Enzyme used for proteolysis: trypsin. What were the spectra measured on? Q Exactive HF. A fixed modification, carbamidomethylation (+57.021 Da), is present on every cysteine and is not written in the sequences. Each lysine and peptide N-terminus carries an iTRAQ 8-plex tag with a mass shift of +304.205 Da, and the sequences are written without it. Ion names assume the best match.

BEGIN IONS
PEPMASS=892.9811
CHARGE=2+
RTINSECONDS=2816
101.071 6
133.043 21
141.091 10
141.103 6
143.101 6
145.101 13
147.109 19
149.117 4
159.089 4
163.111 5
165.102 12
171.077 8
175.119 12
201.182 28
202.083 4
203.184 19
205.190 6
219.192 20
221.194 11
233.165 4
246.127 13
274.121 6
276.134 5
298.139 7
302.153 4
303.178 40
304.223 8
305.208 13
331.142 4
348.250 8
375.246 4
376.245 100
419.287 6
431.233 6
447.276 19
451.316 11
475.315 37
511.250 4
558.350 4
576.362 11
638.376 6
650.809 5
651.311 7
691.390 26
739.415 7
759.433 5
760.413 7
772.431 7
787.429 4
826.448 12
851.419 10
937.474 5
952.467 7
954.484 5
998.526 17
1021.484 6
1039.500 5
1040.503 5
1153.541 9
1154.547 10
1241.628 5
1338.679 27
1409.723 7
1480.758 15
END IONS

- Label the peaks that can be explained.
  - y(1) +R, 175.119
- y(3) +GA, 303.178
- y(8), 772.431
- y(10) +PE, 998.526
- y(12) +GW, 1241.628
- y(13) +P, 1338.679
- y(14) +A, 1409.723
- a(2), 419.287
- internal PEA, 298.139
- immonium W, 159.089

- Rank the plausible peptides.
  AAPGWPEALAVDGAR, 99%

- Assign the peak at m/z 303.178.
  The ion observed at m/z 303.178 is y(3). It represents the last 3 residues (GAR), charge 1+.